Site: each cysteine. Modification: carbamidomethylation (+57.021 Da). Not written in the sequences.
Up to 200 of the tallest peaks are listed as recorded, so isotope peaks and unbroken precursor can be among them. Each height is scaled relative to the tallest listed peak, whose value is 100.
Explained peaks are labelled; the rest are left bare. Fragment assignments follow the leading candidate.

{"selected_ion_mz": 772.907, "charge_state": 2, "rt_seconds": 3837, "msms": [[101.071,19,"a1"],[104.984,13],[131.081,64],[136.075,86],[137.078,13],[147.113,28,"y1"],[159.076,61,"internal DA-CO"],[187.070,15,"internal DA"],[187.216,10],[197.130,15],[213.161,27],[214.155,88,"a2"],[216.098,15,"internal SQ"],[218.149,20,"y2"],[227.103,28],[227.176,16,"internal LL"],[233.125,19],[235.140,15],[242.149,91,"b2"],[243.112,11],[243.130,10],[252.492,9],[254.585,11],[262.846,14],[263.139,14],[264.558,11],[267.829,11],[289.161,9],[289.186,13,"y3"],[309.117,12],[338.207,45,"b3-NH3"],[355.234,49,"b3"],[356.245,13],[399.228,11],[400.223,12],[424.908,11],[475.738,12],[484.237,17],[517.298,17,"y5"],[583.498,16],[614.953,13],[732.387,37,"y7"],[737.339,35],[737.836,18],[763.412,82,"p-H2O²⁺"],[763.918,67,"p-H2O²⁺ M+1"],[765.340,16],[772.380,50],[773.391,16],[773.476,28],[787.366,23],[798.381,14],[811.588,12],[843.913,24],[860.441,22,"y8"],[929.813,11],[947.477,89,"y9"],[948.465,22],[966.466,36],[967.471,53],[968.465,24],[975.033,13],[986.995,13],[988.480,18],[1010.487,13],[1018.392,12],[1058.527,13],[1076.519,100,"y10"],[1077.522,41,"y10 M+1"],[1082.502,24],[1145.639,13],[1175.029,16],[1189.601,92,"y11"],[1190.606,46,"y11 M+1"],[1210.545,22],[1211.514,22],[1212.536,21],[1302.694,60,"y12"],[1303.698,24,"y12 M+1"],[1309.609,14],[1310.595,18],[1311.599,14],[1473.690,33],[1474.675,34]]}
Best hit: QLLLESQSQLDAAK with an M+1 precursor, fairly confident, 90%
Intensity explained: 49%; Protein: Ribosome-binding protein 1 (RRBP1, Q9P2E9); Residues: 1228-1241; Precursor neutral mass: 1543.799 Da (M+1 peak)

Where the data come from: The sample is from Homo sapiens. Digestion: trypsin. Fragmentation was done with HCD.